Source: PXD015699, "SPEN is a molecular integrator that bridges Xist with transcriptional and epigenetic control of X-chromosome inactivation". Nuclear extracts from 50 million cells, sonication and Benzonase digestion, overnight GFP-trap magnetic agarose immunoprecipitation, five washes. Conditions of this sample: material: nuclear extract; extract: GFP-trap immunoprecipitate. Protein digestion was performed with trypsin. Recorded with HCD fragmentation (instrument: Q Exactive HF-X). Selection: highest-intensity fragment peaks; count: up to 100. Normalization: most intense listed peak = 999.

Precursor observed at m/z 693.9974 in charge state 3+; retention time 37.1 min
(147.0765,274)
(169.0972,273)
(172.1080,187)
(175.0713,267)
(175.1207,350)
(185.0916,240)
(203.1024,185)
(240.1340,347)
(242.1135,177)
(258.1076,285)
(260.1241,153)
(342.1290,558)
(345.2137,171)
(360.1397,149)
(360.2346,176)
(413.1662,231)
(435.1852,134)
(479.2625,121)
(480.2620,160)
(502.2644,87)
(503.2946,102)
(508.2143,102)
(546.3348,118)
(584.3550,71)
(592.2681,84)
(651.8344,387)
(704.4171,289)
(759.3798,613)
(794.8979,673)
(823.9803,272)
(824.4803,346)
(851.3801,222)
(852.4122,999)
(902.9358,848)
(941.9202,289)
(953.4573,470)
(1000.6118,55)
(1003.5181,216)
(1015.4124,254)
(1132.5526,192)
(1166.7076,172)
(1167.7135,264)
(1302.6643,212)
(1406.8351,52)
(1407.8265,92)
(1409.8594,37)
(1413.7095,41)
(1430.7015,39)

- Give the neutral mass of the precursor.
  Multiplying (m/z − 1.00728) by 3 gives a neutral mass of 2078.970 Da.

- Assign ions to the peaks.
  y1 (175.1207) | y4 (503.2946) | y8 (1003.5181) | y8²⁺ (502.2644) | y9 (1132.5526) | y11 (1302.6643) | y11²⁺ (651.8344) | y13²⁺ (759.3798) | y14²⁺ (794.8979) | y15²⁺ (852.4122) | y16²⁺ (902.9358) | y17²⁺ (953.4573) | b2 (175.0713) | y12-NH3 (1413.7095) | b3-H2O (258.1076) | a2 (147.0765) | internal TT-H2O (185.0916) | internal TT (203.1024)

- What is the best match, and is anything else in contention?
  1. SSTTDASQGLEDKEQNLTR, 99%